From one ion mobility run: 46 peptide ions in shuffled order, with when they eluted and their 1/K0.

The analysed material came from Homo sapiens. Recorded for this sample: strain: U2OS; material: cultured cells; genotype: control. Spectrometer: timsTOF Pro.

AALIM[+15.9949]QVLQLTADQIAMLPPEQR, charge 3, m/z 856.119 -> 1/K0 1.071, RT 41.0 min
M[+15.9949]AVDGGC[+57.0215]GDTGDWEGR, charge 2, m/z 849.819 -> 1/K0 1.026, RT 10.5 min
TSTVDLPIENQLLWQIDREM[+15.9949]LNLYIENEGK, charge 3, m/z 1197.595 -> 1/K0 1.124, RT 37.1 min
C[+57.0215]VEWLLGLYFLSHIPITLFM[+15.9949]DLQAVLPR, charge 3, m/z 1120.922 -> 1/K0 1.129, RT 47.2 min
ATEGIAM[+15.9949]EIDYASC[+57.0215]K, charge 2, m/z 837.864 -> 1/K0 1.055, RT 17.2 min
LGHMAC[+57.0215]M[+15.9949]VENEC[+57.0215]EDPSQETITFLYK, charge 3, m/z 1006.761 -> 1/K0 1.039, RT 23.0 min
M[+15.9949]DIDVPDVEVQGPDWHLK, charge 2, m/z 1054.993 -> 1/K0 1.189, RT 24.2 min
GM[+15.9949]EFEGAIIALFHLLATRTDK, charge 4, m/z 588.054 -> 1/K0 0.861, RT 41.9 min
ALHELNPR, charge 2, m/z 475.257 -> 1/K0 0.855, RT 4.8 min
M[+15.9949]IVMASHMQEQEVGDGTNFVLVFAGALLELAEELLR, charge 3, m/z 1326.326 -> 1/K0 1.219, RT 47.3 min
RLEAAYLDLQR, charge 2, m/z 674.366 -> 1/K0 1.001, RT 17.0 min
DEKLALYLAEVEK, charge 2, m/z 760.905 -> 1/K0 1.017, RT 40.7 min
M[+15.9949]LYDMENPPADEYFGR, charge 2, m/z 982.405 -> 1/K0 1.160, RT 20.9 min
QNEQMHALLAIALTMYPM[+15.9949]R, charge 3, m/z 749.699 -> 1/K0 1.024, RT 34.3 min
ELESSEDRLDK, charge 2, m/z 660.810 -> 1/K0 0.954, RT 5.7 min
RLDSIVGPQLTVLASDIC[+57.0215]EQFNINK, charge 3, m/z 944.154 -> 1/K0 1.031, RT 37.0 min
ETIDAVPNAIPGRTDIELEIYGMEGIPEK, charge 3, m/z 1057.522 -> 1/K0 1.109, RT 30.6 min
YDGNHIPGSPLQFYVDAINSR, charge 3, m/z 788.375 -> 1/K0 0.940, RT 29.6 min
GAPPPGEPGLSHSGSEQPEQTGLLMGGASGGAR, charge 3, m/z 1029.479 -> 1/K0 1.054, RT 18.3 min
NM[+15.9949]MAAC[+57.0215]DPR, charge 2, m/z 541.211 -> 1/K0 0.882, RT 3.5 min
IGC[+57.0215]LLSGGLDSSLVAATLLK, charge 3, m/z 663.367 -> 1/K0 0.963, RT 35.2 min
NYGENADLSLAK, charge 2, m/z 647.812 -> 1/K0 0.960, RT 13.7 min
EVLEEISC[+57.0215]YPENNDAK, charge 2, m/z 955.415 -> 1/K0 1.146, RT 17.8 min
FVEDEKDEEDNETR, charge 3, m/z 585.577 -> 1/K0 0.859, RT 5.7 min
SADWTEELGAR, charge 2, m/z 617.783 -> 1/K0 0.942, RT 12.4 min
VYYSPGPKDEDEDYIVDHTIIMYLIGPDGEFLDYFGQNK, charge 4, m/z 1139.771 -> 1/K0 1.006, RT 41.7 min
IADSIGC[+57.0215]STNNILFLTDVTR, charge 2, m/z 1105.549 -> 1/K0 1.232, RT 29.8 min
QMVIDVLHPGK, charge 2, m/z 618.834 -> 1/K0 0.962, RT 18.9 min
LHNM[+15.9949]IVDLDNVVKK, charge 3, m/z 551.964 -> 1/K0 0.857, RT 16.9 min
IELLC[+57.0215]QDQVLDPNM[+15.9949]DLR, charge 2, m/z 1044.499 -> 1/K0 1.202, RT 24.5 min
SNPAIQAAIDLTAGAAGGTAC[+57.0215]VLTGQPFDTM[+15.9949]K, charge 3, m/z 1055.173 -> 1/K0 1.105, RT 35.8 min
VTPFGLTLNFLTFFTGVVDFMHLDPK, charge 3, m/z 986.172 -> 1/K0 1.158, RT 47.1 min
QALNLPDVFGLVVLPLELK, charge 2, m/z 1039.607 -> 1/K0 1.232, RT 45.2 min
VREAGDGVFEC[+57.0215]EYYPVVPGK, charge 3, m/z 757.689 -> 1/K0 0.926, RT 21.0 min
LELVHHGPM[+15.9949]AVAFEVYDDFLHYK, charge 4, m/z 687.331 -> 1/K0 0.980, RT 30.1 min
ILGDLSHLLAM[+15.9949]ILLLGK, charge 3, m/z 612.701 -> 1/K0 0.891, RT 46.0 min
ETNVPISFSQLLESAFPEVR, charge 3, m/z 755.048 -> 1/K0 0.987, RT 39.9 min
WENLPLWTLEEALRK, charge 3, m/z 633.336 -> 1/K0 0.919, RT 34.3 min
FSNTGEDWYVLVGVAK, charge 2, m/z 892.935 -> 1/K0 1.118, RT 28.5 min
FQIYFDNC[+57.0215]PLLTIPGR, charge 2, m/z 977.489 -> 1/K0 1.169, RT 33.2 min
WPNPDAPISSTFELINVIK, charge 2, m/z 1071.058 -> 1/K0 1.231, RT 37.4 min
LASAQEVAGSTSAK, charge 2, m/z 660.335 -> 1/K0 0.951, RT 7.6 min
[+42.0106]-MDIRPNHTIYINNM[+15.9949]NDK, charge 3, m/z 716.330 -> 1/K0 0.904, RT 18.0 min
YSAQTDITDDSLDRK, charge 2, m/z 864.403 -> 1/K0 1.093, RT 11.8 min
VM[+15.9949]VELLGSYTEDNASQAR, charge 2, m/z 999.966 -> 1/K0 1.174, RT 20.7 min
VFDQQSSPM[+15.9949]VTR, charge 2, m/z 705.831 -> 1/K0 0.990, RT 9.9 min